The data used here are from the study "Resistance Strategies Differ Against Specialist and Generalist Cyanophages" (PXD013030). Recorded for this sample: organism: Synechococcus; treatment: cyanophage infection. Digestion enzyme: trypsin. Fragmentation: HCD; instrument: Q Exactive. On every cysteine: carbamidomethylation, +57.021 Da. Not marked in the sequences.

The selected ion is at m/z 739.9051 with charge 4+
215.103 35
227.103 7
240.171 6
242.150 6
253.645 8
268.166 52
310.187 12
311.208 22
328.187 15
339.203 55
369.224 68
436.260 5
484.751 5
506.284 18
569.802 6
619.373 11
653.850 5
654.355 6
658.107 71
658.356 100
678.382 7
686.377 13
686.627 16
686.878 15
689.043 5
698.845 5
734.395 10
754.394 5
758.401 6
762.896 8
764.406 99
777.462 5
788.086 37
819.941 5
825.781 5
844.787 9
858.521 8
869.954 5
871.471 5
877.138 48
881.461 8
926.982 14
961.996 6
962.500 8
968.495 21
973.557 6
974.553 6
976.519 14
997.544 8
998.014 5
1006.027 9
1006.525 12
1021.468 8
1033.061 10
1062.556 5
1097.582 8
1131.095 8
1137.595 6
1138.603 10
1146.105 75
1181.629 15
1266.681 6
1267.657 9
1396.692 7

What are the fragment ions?
369.224 y3 +PPR, 506.284 y4 +H, 253.645 y4(2+), 619.373 y5 +I, 310.187 y5(2+), 734.395 y6 +D, 881.461 y7 +F, 968.495 y8 +S, 484.751 y8(2+), 1138.603 y10 +GI, 569.802 y10(2+), 1267.657 y11 +E, 1396.692 y12 +E, 698.845 y12(2+), 762.896 y13(2+) +K, 869.954 y15(2+) +TL, 926.982 y16(2+) +N, 976.519 y17(2+) +V, 1033.061 y18(2+) +L, 689.043 y18(3+), 1097.582 y19(2+) +E, 1146.105 y20(2+) +P, 764.406 y20(3+), 1181.629 y21(2+) +A, 788.086 y21(3+), 825.781 y22(3+) +L, 1266.681 y23(2+) +G, 844.787 y23(3+), 877.138 y24(3+) +P, 658.107 y24(4+), 686.377 y25(4+) +L, 215.103 b2 +VD, 328.187 b3 +L, 1137.595 y20-NH3(2+), 227.103 internal PE, 242.150 internal GLA, 268.166 internal LPG, 339.203 internal PGLA, 658.356 y24(4+) isotope, 686.627 y25(4+) isotope, 686.878 y25(4+) 2nd isotope

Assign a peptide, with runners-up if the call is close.
VDLPGLAPELVNTLKEEGISFDIHPPR
Confidence: 90%
Could also be: none